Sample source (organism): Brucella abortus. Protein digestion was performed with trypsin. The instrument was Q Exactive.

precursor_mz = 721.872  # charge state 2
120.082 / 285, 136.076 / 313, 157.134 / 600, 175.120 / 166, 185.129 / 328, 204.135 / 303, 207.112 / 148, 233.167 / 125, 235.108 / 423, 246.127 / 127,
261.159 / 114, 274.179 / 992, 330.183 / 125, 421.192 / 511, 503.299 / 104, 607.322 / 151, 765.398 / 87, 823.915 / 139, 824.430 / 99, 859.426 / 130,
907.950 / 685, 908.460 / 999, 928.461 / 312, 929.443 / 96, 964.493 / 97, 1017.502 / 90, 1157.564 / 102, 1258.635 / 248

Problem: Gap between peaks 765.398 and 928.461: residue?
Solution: With a residue mass of 163.063, tyrosine (Y) matches the gap of 163.063.

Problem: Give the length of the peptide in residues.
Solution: A total of 12 residues.

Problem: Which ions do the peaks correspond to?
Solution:
- imm(F), 120.082
- imm(Y), 136.076
- a2, 157.134
- b2, 185.129
- y2, 204.135
- y4, 503.299
- y6, 765.398
- y7, 928.461
- y9, 1157.564

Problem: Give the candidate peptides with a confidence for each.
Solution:
#1 AITTQYFDWLGK, probability 99%

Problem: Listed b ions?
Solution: b2.

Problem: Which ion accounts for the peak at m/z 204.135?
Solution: The peak at m/z 204.135 is y2: the last 2 residues (GK), charge 1+.